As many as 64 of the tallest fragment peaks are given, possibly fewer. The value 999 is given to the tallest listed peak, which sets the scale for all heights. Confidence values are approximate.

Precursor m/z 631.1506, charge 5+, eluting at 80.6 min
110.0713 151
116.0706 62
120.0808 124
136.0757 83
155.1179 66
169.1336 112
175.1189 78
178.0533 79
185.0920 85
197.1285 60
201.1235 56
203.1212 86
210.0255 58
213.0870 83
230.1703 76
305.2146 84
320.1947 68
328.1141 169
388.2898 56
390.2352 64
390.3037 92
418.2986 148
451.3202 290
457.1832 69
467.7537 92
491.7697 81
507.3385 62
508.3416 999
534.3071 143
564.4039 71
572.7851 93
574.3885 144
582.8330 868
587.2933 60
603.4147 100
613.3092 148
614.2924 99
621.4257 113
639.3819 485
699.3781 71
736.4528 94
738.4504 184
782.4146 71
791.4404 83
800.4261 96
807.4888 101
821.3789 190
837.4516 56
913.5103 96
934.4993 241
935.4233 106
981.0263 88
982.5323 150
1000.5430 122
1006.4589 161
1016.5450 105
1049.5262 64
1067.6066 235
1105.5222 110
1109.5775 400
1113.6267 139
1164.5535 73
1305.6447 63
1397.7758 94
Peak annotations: {"y1": 451.32, "y2": 508.34, "y3": 639.38, "y3^2": 320.19, "y4": 738.45, "b2": 201.12, "b6": 699.38, "b7": 800.43, "b8": 913.51, "b9": 1000.54, "b10": 1113.63, "b13": 1397.78, "b15^2": 791.44, "b18^2": 981.03, "b19^2": 1016.55, "b21^2": 1109.58, "b7-18": 782.41, "b9-18": 982.53, "b9-18^2": 491.77, "int(PV-28)": 169.13, "int(PS)": 185.09, "int(PV)": 197.13, "int(DP)": 213.09, "immonium H": 110.07, "cleaved tag": 305.21}
Ranked matches:
#1 VTDRNITLSLVANPSHLEAADPVVMGK[TMTpro] 99%
PTMs: a TMTpro tag on K27
Formula: C131[13C]7H232N36[15N]2O43S
Matched intensity: 47%
Backbone bonds with an ion: 15 of 26
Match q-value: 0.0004
Protein's organism: Mus musculus

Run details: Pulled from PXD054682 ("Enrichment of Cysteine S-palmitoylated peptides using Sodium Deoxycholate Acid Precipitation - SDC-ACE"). Species listed for the study: Acyrthosiphon pisum and Mus musculus. Carbonate membrane enrichment, NEM blocking of free cysteines, Lys-C/trypsin digestion, TMTpro labelling, SDC acid precipitation, DTT de-palmitoylation and iodoacetamide alkylation, high-pH RP fractionation into 20 fractions; nanoLC C18, Orbitrap Exploris 480, HCD. Experimental condition: material: tissue membrane protein fraction (pooled TMT mix of six tissues); tmt channels: kidney, heart, brain, liver, brown adipose tissue, white adipose tissue (2 replicates each), tissue mixture; extract: SDC-ACE enriched de-palmitoylated peptides; method: TMTpro labelling, high pH RP fractionation, Orbitrap Exploris 480, HCD; fraction: high pH fraction 05. Digestion was done with trypsin. Peptides were fragmented with HCD.